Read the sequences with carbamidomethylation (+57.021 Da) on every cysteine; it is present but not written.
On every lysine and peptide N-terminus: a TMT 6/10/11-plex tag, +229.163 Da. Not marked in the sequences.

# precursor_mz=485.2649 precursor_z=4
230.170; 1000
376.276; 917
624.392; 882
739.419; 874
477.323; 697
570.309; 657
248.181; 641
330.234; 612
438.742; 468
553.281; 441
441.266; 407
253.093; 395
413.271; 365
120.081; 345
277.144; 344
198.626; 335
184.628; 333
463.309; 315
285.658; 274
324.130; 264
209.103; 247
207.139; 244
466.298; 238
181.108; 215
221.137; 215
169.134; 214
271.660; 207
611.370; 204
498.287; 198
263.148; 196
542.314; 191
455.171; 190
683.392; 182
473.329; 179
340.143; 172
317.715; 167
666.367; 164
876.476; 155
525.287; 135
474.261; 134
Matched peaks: 376.28 is y1, 477.32 is y2, 624.39 is y3, 739.42 is y4, 876.48 is y5, 438.74 is y5^2+, 474.26 is y6^2+, 441.27 is b2-CH4SO, 570.31 is b3-CH4SO, 683.39 is b4-CH4SO, 324.13 is AHD internal, 340.14 is MAH internal, 455.17 is MAHD internal, 120.08 is immonium F, 230.17 is intact tag
Proposed sequence: M[+15.9949]QELLMAHDFTK
Probability: 0.65
Could also be: MQELLM[+15.9949]AHDFTK, 0.25
Localization is not certain.
Organism: Homo sapiens
Measured neutral mass: 1937.030 Da

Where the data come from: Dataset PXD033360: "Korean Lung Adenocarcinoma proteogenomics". The sample comes from Homo sapiens. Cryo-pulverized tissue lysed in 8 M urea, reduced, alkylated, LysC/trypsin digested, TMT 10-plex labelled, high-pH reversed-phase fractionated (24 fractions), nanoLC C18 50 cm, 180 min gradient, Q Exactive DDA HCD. Recorded for this sample: material: lung tissue; clinical group: never-smoker lung adenocarcinoma without EGFR or ALK alteration; extract: tryptic peptides, high-pH reversed-phase fraction, global proteome; fraction: 23. Proteins were cut into peptides with trypsin. For these measurements the instrument was Q Exactive and fragmentation was done by HCD.